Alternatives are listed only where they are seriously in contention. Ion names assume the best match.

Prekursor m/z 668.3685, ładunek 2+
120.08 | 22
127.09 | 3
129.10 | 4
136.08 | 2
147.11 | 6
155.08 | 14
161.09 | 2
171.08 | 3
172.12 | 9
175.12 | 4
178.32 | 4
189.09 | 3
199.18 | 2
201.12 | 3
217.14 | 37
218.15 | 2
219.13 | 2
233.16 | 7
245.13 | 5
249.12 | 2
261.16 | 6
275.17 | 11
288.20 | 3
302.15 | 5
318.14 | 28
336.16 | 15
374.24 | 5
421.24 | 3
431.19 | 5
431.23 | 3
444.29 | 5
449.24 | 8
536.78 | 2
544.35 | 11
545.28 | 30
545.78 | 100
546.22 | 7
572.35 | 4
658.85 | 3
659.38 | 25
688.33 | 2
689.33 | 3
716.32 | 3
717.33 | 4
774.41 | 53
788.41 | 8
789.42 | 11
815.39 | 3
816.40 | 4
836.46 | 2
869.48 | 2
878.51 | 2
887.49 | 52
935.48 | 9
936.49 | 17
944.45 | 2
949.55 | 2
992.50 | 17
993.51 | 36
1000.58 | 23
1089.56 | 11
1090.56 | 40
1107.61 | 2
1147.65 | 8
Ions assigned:
ion	m/z
y(1) +R	175.12
y(2) +L	288.20
y(4) +GV	444.29
y(5) +Q	572.35
y(6) +S	659.38
y(7) +D	774.41
y(8) +I	887.49
y(9) +L	1000.58
y(10) +F	1147.65
b(2) +ST	189.09
b(3) +F	336.16
b(4) +L	449.24
y(8)-18	869.48
b(2)-18	171.08
b(3)-18	318.14
b(4)-18	431.23
a(2)	161.09
a(4)	421.24
imm. F	120.08
Plausible peptides:
  STFLIDSQGVLR (prob. 99%)
Mods: none | Elemental formula: C59H98N16O19 | Share of listed intensity explained: 36% | Bond coverage: 9 of 11
Likely co-fragmented peptide: MIPGFEDGLVGAK (2+), giving y(1) 147.11, y(2) 218.15, b(2) 245.13, y(3) 275.17, y(4) 374.24, y(6) 544.35, y(8) 788.41, y(9) 935.48, y(10) 992.50, y(11) 1089.56

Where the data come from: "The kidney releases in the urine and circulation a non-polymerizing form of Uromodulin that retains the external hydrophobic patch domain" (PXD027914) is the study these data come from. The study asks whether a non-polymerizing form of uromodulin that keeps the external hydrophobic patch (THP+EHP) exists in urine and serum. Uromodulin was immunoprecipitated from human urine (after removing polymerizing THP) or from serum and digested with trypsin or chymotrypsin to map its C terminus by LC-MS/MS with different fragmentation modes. Experimental condition: organism: Homo sapiens; method: Orbitrap Fusion Lumos, trypsin digest, EThcD. The protease used was trypsin. Method used for fragmentation: HCD.